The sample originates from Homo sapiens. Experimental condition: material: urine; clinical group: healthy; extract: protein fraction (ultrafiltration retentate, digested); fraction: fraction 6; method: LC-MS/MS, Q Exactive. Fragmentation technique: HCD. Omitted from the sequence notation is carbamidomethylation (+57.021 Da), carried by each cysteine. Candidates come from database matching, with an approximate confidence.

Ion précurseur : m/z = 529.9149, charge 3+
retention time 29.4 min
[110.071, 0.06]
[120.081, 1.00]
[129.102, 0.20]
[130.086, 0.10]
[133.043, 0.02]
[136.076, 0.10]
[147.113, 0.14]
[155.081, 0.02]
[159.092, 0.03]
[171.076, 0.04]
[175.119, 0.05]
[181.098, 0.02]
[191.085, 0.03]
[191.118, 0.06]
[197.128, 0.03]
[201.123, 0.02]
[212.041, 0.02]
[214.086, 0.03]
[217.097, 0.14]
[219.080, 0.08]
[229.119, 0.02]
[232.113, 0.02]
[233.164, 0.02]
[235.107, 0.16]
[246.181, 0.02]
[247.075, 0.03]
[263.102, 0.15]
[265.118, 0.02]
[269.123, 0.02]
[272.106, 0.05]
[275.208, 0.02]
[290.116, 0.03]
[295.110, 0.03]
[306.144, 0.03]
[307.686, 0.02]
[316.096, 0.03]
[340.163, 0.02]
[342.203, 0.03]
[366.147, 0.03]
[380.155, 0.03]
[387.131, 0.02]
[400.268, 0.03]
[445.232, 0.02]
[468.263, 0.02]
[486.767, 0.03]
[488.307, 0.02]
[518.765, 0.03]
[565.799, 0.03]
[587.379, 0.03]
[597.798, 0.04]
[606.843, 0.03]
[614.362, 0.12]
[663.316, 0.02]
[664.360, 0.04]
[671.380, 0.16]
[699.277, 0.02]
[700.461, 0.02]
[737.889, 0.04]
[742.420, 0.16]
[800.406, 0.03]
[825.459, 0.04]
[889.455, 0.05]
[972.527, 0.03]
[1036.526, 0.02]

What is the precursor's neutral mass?
(m/z − 1.00728) × 3 = 1586.723 Da.

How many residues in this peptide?
Number of residues: 15.

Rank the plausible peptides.
  FDMSAFM(+15.99)AGPGNAKK | 99%

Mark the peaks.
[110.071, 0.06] unassigned
[120.081, 1.00] immonium F
[129.102, 0.20] y1-18
[130.086, 0.10] y1-17
[133.043, 0.02] unassigned
[136.076, 0.10] unassigned
[147.113, 0.14] y1
[155.081, 0.02] int(GP)
[159.092, 0.03] unassigned
[171.076, 0.04] unassigned
[175.119, 0.05] unassigned
[181.098, 0.02] unassigned
[191.085, 0.03] int(MS-28)
[191.118, 0.06] unassigned
[197.128, 0.03] unassigned
[201.123, 0.02] unassigned
[212.041, 0.02] unassigned
[214.086, 0.03] unassigned
[217.097, 0.14] unassigned
[219.080, 0.08] int(MS)
[229.119, 0.02] unassigned
[232.113, 0.02] unassigned
[233.164, 0.02] unassigned
[235.107, 0.16] a2
[246.181, 0.02] unassigned
[247.075, 0.03] int(DM)
[263.102, 0.15] b2
[265.118, 0.02] unassigned
[269.123, 0.02] int(PGN)
[272.106, 0.05] int(MSA-18)
[275.208, 0.02] y2
[290.116, 0.03] int(MSA)
[295.110, 0.03] int(FM(+15.99))
[306.144, 0.03] int(SAF)
[307.686, 0.02] y6^2+
[316.096, 0.03] unassigned
[340.163, 0.02] int(PGNA)
[342.203, 0.03] unassigned
[366.147, 0.03] a3
[380.155, 0.03] unassigned
[387.131, 0.02] unassigned
[400.268, 0.03] unassigned
[445.232, 0.02] y9^2+
[468.263, 0.02] unassigned
[486.767, 0.03] y10-64^2+
[488.307, 0.02] unassigned
[518.765, 0.03] y10^2+
[565.799, 0.03] y12-64^2+
[587.379, 0.03] unassigned
[597.798, 0.04] y12^2+
[606.843, 0.03] unassigned
[614.362, 0.12] y6
[663.316, 0.02] y13^2+
[664.360, 0.04] unassigned
[671.380, 0.16] y7
[699.277, 0.02] b6
[700.461, 0.02] unassigned
[737.889, 0.04] unassigned
[742.420, 0.16] y8
[800.406, 0.03] unassigned
[825.459, 0.04] y9-64
[889.455, 0.05] y9
[972.527, 0.03] y10-64
[1036.526, 0.02] y10

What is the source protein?
Dystroglycan 1 (DAG1, Q14118), residues 236 to 250.